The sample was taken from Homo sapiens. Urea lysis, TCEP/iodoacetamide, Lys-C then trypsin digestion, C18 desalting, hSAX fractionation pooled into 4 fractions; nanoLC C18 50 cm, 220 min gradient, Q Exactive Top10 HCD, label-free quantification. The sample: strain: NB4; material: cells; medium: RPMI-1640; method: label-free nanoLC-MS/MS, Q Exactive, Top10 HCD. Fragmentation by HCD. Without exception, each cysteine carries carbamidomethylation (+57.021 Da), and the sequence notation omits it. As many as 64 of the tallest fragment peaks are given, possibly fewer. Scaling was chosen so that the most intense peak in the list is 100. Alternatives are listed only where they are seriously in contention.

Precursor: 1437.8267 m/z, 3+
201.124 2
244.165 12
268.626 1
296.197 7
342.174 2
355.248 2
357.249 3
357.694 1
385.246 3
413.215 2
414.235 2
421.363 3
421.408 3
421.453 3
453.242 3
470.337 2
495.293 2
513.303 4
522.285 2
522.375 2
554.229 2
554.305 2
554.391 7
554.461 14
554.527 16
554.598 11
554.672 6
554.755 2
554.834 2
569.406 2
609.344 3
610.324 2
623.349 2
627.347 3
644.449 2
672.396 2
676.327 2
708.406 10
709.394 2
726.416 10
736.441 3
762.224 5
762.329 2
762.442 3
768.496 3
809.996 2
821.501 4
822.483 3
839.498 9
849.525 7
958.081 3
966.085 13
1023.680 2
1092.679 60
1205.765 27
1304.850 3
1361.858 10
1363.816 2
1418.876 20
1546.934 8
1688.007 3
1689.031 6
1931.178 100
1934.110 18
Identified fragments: 244.165 y2, 357.249 y3, 470.337 y4, 569.406 y5, 768.496 y7, 1092.679 y10, 1205.765 y11, 1304.850 y12, 1361.858 y13, 1418.876 y14, 1546.934 y15, 1931.178 y19, 966.085 y19^2, 201.124 int VT, 385.246 int VTIA, 414.235 int TIAQ, 623.349 int PNIQAV
Rank 1: [Acetyl]-PRHLQLAIRNDEELNKLLGKVTIAQGGVLPNIQAVLLPK (fairly high)
Modifications: acetylation on the N-terminus
Chemical formula: C194H332N56O54
Mass error: -8.6 ppm
Intensity explained: 56%
Backbone bonds with an ion: 12 of 38
Residues whose order the peaks leave open: P1-K20, V21-A24, P30-I32, Q33-A34, P38-K39